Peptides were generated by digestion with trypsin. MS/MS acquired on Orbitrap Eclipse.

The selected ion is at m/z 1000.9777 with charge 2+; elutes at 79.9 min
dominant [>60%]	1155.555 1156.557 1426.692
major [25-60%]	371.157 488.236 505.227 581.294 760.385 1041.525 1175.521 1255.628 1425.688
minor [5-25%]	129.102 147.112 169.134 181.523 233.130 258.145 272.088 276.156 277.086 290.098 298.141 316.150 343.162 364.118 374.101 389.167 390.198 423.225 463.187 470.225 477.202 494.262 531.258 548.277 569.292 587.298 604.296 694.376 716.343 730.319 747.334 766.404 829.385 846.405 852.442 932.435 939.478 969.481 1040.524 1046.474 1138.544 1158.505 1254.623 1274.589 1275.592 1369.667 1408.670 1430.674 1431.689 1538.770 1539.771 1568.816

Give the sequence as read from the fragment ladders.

The precursor at m/z 1000.9777 with charge 2+ has a neutral mass of 1999.941 Da.

y ladder from the C-terminus, baseline water + proton = 19.018:
y1 147.112: +128.094 = K
y2 276.156: +129.044 = E
y3 423.225: +147.069 = F
y4 494.262: +71.037 = A
y5 581.294: +87.032 = S
y6 694.376: +113.082 = L/I
y8 852.442: +158.066 = a gap that may be A + S, or G + T (this step gives no order)
y9 939.478: +87.036 = S
y10 1040.524: +101.046 = T
y11 1155.555: +115.031 = maybe D
y12 1254.623: +99.068 = V
y14 1425.688: +171.065 = a gap that may be G + N (this step gives no order)
y15 1538.770: +113.082 = L/I
The gap from the last y ion to the whole peptide (MH+) is 462.18, which corresponds to residues not identified by this step

b-ion ladder, read starting at the N-terminus, from a single proton (1.007):
b ion 316.150: +315.143 = residues not identified by this step
b ion 463.187: +147.037 = M(+15.99)
b ion 747.334: +284.147 = a gap that may be F + H, or Q + R (this step gives no order)
b ion 846.405: +99.071 = V

Partial sequence: [315.143]M[+15.9949]L[171.065]V[115.031]TS[158.066]LSAFEK. Each L may be isoleucine.

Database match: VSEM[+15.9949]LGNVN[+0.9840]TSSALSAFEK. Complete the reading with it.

315.143 = VSE (calculated 315.143)
171.065 = GN (calculated 171.064)
115.031 = N[+0.9840] (calculated 115.027)
158.066 = SA (calculated 158.069)
The whole peptide comes to 1999.941 Da, against 1999.941 measured.

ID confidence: probable
Annotation: 1156.557 -> y11 M+1 | 1155.555 -> y11 | 581.294 -> y5 | 1041.525 -> y10 M+1 | 1425.688 -> y14 | 1040.524 -> y10 | 494.262 -> y4 | 939.478 -> y9 | 463.187 -> b4 | 364.118 -> int. SEM[+15.9949] | 1254.623 -> y12 | 423.225 -> y3 | 846.405 -> b8 | 747.334 -> b7 | 298.141 -> b3-H2O | 276.156 -> y2 | 147.112 -> y1 | 694.376 -> y6 | 477.202 -> int. SEM[+15.9949]L | 1538.770 -> y15 | 316.150 -> b3 | 569.292 -> b6-CH4SO | 852.442 -> y8 | 829.385 -> b8-NH3 | 1408.670 -> y14-NH3 | 129.102 -> y1-H2O | 258.145 -> y2-H2O